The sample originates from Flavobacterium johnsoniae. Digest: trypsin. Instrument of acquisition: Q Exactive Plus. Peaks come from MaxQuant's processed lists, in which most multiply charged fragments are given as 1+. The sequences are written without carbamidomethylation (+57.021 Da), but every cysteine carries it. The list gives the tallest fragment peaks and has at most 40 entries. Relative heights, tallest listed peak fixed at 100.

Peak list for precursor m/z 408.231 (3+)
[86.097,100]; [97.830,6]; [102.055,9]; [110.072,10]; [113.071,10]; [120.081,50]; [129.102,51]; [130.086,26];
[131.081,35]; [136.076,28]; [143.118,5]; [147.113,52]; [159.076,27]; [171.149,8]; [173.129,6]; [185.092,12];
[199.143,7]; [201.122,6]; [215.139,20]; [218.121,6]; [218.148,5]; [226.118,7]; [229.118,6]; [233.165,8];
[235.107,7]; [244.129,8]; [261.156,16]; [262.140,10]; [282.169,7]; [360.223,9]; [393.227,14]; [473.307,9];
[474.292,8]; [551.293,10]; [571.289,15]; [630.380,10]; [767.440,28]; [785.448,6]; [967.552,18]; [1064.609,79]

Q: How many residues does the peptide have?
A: It has 12 residues.

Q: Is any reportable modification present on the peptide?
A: No, nothing to report.

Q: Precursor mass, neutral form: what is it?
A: By the relation M = (m/z − 1.00728) × 3, M is 1221.671 Da.

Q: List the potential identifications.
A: ASPSLHGVVLDK
Match confidence: 99%

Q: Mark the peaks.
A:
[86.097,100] [L/I immonium]; [97.830,6] [?]; [102.055,9] [?]; [110.072,10] [H immonium]; [113.071,10] [?]; [120.081,50] [?]; [129.102,51] [y1-H2O]; [130.086,26] [y1-NH3];
[131.081,35] [a2]; [136.076,28] [?]; [143.118,5] [?]; [147.113,52] [y1]; [159.076,27] [b2]; [171.149,8] [internal VV-CO]; [173.129,6] [internal SL-CO]; [185.092,12] [internal SP];
[199.143,7] [internal VV]; [201.122,6] [internal SL]; [215.139,20] [?]; [218.121,6] [?]; [218.148,5] [?]; [226.118,7] [?]; [229.118,6] [internal LD]; [233.165,8] [?];
[235.107,7] [?]; [244.129,8] [y2-H2O]; [261.156,16] [?]; [262.140,10] [y2]; [282.169,7] [?]; [360.223,9] [?]; [393.227,14] [internal HGVV]; [473.307,9] [?];
[474.292,8] [y4]; [551.293,10] [?]; [571.289,15] [?]; [630.380,10] [y6]; [767.440,28] [y7]; [785.448,6] [?]; [967.552,18] [y9]; [1064.609,79] [y10]

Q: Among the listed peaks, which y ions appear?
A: y1, y2, y4, y6, y7, y9 and y10.

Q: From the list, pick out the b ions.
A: b2.

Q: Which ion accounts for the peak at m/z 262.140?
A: The peak at m/z 262.140 comes from y2, that is, the last 2 residues (DK), charge 1+.

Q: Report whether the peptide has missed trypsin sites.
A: None present.